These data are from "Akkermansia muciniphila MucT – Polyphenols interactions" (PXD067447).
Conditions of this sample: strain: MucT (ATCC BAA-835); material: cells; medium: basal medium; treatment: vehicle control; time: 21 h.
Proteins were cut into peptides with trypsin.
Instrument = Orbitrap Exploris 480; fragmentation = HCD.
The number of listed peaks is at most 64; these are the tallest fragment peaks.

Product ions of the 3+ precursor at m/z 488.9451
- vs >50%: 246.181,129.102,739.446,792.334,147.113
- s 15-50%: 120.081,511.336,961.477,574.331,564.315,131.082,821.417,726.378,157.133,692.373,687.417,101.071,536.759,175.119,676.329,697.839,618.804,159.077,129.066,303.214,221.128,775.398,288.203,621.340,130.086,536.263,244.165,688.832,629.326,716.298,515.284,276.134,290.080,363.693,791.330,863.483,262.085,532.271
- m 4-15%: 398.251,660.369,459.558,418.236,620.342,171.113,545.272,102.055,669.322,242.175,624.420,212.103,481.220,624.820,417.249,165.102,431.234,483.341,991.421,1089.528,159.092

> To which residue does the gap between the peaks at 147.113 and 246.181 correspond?
The gap amounts to 99.068; the matching residue is valine (V) at residue mass 99.068.

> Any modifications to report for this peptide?
Nope.

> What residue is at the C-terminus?
Lysine, symbol K.

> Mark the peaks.
246.181 → y(2)
129.102 → y(1)-18
739.446 → b(6)
147.113 → y(1)
511.336 → b(4)
726.378 → y(7)
101.071 → Imm-Q
130.086 → y(1)-17
629.326 → y(6)
515.284 → y(5)
363.693 → y(7)^2+
398.251 → b(3)
624.420 → b(5)
483.341 → a(4)

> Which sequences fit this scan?
IRQLLDPNGPDVK
Match probability: 0.99
Other candidates: n/a
Probable co-eluting peptide: AGTFQWDKNGDVK (3+), giving b(2) 129.066, y(5) 532.271, y(6) 660.369, y(7) 775.398, y(8) 961.477, y(9) 1089.528